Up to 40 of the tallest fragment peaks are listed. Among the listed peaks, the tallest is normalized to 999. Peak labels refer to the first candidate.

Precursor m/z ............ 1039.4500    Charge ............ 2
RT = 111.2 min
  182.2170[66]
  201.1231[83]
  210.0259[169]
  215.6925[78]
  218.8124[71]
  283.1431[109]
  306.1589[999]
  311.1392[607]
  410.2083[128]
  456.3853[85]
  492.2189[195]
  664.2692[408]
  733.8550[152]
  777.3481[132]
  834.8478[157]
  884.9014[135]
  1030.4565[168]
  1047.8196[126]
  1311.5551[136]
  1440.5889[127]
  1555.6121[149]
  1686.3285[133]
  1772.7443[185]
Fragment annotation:
y2 +MR 306.1589
y4 +AD 492.2189
y6 +GD 664.2692
y7 +I 777.3481
y11 1311.5551
y12 +E 1440.5889
y13 +D 1555.6121
y14++ +L 834.8478
b2 +YF 311.1392
b3 +V 410.2083
b15 1772.7443
a2 283.1431
p-H2O++ 1030.4565
Possible peptides:
#1 YFVLDEC(+57.02)DKMIGDADMR	0.99
Molecular formula: C88H136N22O30S3
Calculated mass: 2076.8955 Da
Error: -4.8 ppm
Bonds covered: 9 of 16
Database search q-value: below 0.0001
Precursor neutral mass: 2076.885 Da
Order taken from the database: Y1-F2, C7-M10, G12-D13, A14-D15, M16-R17

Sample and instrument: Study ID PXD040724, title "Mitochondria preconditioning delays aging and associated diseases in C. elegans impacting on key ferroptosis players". This one is from Caenorhabditis elegans. Conditions of this sample: material: whole worms; extract: tryptic digest of worm lysate. The digest was prepared with trypsin. Acquisition was done on Q Exactive.